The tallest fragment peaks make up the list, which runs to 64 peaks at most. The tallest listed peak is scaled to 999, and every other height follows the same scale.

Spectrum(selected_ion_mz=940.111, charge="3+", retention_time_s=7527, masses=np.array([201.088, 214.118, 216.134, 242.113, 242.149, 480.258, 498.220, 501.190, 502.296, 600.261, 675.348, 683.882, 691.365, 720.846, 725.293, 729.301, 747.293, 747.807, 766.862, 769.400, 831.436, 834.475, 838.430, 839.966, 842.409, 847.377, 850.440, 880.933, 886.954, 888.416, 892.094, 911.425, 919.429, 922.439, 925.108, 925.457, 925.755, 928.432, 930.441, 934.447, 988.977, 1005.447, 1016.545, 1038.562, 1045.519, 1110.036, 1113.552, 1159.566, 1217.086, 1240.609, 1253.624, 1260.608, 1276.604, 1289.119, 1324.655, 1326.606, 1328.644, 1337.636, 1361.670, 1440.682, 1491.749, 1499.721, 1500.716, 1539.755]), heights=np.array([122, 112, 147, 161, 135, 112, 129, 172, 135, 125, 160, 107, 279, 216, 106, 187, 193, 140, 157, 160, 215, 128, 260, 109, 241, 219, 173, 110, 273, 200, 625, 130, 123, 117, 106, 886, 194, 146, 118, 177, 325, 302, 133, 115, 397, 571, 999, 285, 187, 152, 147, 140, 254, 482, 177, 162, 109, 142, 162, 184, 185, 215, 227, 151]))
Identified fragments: {"502.296": "y4", "1113.552": "y10", "880.933": "y16²⁺", "988.977": "y18²⁺ +SE", "1045.519": "y19²⁺ +L", "1110.036": "y20²⁺ +E", "1159.566": "y21²⁺ +V", "1217.086": "y22²⁺ +D", "1260.608": "y23²⁺ +S", "1289.119": "y24²⁺ +G", "1337.636": "y25²⁺ +P", "892.094": "y25³⁺", "242.113": "b2 +(cam)-SP", "501.190": "b5 +GSD", "600.261": "b6 +V", "729.301": "b7 +E", "1440.682": "y13-NH3", "720.846": "y13-NH3²⁺", "1328.644": "y25-H2O²⁺", "214.118": "a2", "934.447": "precursor-NH3³⁺"}
First choice: (cam)-SPGSDVELSETTTESKPSSPQDLVDR
Est. probability: 30%
Also possible: none

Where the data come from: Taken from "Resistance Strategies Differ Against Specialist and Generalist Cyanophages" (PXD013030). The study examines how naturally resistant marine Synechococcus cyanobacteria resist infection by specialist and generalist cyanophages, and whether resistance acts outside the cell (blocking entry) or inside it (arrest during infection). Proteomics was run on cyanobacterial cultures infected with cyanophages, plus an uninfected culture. Sample details: organism: Synechococcus; treatment: cyanophage infection. Cleavage enzyme: trypsin. Instrument = Q Exactive; fragmentation = HCD.